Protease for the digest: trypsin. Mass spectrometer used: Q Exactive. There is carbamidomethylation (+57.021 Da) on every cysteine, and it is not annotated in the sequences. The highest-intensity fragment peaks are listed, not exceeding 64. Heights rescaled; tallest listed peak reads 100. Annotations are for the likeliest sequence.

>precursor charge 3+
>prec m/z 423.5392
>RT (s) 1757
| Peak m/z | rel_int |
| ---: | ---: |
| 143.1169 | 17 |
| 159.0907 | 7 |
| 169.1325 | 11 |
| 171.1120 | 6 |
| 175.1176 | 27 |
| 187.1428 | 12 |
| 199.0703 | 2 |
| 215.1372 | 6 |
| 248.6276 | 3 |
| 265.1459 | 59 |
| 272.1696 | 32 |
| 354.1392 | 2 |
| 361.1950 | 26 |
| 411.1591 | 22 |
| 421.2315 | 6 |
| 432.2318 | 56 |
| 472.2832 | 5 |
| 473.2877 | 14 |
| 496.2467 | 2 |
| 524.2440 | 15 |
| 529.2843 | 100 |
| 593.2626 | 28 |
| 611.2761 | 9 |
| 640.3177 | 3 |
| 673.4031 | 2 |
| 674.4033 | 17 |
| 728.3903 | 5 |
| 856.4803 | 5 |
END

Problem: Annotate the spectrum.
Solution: y1 (175.1176), y2 (361.1950), y3 (432.2318), y4 (529.2843), y4^2+ (265.1459), b3 (354.1392), b4 (411.1591), b5 (524.2440), b6 (611.2761), y5-H2O (640.3177), b2-H2O (199.0703), b6-H2O (593.2626), a5 (496.2467), internal GL-CO (143.1169), internal GL (171.1120), immonium W (159.0907)

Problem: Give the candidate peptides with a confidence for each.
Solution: DTHGLSEPAWR (high)

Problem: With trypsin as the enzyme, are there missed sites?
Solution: Zero missed sites.

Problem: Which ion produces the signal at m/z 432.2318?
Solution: m/z 432.2318, ion y3, the last 3 residues (AWR), charge 1+.

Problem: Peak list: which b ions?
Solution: b3, b4, b5 and b6.

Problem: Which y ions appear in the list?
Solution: y1, y2, y3 and y4.